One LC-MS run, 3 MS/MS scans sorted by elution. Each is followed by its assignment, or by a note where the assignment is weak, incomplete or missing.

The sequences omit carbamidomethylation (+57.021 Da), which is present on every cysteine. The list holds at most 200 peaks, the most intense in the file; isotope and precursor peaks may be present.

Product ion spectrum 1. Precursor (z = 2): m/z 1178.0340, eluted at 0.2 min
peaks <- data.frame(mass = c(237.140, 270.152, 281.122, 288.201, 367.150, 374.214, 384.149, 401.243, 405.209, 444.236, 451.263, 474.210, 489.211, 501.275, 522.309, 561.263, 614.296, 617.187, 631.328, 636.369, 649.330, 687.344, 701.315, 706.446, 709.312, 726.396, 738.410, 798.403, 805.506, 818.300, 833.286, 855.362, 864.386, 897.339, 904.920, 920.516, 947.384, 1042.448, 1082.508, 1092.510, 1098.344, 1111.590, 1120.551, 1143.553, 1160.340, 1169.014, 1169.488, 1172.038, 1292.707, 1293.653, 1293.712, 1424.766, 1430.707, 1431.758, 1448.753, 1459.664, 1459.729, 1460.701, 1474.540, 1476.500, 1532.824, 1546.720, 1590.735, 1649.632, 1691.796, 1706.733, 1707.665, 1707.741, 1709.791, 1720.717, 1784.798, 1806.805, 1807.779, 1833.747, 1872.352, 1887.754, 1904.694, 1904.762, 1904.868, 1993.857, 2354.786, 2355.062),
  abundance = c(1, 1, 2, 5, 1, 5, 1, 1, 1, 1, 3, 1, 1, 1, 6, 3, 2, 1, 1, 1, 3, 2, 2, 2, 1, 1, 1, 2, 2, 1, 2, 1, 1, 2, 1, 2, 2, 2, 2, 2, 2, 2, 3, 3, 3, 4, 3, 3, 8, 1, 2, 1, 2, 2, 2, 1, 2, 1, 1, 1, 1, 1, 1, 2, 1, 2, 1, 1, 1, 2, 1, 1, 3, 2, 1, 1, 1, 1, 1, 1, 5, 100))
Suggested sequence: ASLFETCSS[Phospho]PSSTDVALAYIR, weak, 40%; or ASLFETCSSPSS[Phospho]TDVALAYIR, very weak, 25%; or ASLFETCSSPSST[Phospho]DVALAYIR, very weak, 15%; or ASLFETCSSPS[Phospho]STDVALAYIR, very weak, 15%
Same sequence; the site is what is uncertain.
Peak assignments (top candidate): y2 at 288.201, y3 at 451.263, y4 at 522.309, y8 at 920.516, y18(2+) at 1042.448, prec-H2O(2+) at 1169.014, y13 at 1459.664, y14 at 1546.720, b15 at 1649.632, y15 at 1706.733, y15+i at 1707.741, y16-H3PO4 at 1709.791, b18-H3PO4 at 1806.805, y16 at 1807.779, b17 at 1833.747, b18 at 1904.762

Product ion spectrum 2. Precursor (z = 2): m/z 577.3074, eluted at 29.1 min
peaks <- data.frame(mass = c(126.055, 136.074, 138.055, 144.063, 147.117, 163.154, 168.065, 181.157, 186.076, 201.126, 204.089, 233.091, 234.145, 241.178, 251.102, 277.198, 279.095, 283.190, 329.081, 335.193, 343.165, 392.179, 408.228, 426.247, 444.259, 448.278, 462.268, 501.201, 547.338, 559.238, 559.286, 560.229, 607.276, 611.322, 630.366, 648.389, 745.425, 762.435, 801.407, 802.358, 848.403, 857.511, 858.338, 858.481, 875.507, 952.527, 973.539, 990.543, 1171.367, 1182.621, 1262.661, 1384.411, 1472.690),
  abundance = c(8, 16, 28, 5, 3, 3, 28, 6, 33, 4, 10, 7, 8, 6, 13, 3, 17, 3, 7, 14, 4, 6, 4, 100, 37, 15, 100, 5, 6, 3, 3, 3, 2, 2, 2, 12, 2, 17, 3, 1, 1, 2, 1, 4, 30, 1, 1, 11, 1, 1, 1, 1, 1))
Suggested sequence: YDLNTVITSK, very strong, 99%
Peak assignments: Y immonium at 136.074, y2 at 234.145, a2 at 251.102, b2 at 279.095, y3 at 335.193, b3 at 392.179, y4 at 448.278, y5 at 547.338, b5 at 607.276, y6 at 648.389, y7 at 762.435, b7-H2O at 801.407, y8-H2O at 857.511, y8-NH3 at 858.481, y8 at 875.507, y9-NH3 at 973.539, y9 at 990.543

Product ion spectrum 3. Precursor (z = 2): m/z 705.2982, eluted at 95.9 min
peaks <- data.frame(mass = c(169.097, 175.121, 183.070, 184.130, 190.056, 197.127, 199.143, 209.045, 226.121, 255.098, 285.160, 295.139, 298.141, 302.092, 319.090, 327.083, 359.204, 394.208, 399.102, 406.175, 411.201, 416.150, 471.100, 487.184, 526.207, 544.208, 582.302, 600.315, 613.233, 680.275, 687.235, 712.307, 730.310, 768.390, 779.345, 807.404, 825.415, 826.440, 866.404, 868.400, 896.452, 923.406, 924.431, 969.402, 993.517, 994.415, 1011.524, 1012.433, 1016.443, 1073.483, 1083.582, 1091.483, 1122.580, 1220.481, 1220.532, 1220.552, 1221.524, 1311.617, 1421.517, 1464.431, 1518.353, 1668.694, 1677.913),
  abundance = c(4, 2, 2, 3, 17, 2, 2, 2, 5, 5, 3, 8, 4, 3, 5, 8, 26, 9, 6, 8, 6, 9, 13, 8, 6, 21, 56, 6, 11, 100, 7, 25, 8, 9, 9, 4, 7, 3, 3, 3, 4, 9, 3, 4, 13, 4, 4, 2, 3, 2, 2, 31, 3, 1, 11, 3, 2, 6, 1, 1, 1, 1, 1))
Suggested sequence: [Acetyl]-M[Oxidation]EPAGSVPGS[Phospho]PSR, strong, 90%
Peak assignments: int PA at 169.097, y1 at 175.121, b1 at 190.056, int VP at 197.127, int PAG at 226.121, b2-CH4SO at 255.098, int EPA at 298.141, b2 at 319.090, y3 at 359.204, b3 at 416.150, b4 at 487.184, y4 at 526.207, b5 at 544.208, y6-H3PO4 at 582.302, b6-H2O at 613.233, y6 at 680.275, b7-H2O at 712.307, b7 at 730.310, y8-H3PO4 at 768.390, y7 at 779.345, y9-H3PO4 at 825.415, y10-H3PO4 at 896.452, y9 at 923.406, y11-H3PO4 at 993.517, y11-H2O at 1073.483, y11 at 1091.483, y12 at 1220.532

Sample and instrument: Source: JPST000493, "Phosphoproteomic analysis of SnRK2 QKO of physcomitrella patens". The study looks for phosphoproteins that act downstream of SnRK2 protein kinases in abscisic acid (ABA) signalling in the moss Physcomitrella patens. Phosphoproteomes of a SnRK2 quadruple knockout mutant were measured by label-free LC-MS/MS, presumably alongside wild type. The sample: organism: Physcomitrella patens. The protease here was trypsin. Measured on TripleTOF 5600.